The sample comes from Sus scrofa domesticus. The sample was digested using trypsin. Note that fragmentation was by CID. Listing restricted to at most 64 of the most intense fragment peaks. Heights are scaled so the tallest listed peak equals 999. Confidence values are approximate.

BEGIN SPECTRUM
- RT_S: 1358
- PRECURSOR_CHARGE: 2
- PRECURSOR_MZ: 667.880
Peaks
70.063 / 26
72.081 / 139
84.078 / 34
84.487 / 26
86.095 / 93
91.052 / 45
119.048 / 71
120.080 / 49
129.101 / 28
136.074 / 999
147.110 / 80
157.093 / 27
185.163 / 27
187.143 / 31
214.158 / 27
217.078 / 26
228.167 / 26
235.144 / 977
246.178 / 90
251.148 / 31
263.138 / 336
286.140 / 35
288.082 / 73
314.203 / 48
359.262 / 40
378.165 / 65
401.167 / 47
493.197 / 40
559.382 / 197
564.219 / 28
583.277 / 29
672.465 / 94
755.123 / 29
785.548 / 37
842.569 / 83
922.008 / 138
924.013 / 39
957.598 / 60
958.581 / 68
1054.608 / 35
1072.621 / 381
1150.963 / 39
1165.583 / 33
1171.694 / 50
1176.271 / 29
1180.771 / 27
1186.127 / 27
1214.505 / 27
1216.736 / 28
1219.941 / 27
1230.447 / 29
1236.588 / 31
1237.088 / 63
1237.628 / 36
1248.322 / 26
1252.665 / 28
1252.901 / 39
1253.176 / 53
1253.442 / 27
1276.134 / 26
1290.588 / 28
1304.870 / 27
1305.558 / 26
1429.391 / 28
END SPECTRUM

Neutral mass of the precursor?
M = (m/z − 1.00728) × 2 = 1333.745 Da.

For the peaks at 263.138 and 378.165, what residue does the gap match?
Peak-to-peak difference 115.027; matches aspartate (D), residue mass 115.027.

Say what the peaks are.
72.081	imm. V
86.095	imm. L/I
129.101	y1-H2O
136.074	imm. Y
147.110	y1
235.144	a2
246.178	y2
263.138	b2
286.140	int DGL
288.082	int DDG
359.262	y3
378.165	b3
401.167	int DDGL
493.197	b4
559.382	y5
672.465	y6
785.548	y7
842.569	y8
957.598	y9
1054.608	y10-H2O
1072.621	y10
1171.694	y11

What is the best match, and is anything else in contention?
* YVDDGLISLLVK (99%)

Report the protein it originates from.
Pyruvate kinase (PKM, A0A0B8S031), residues 175 to 186.

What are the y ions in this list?
y1, y2, y3, y5, y6, y7, y8, y9, y10 and y11.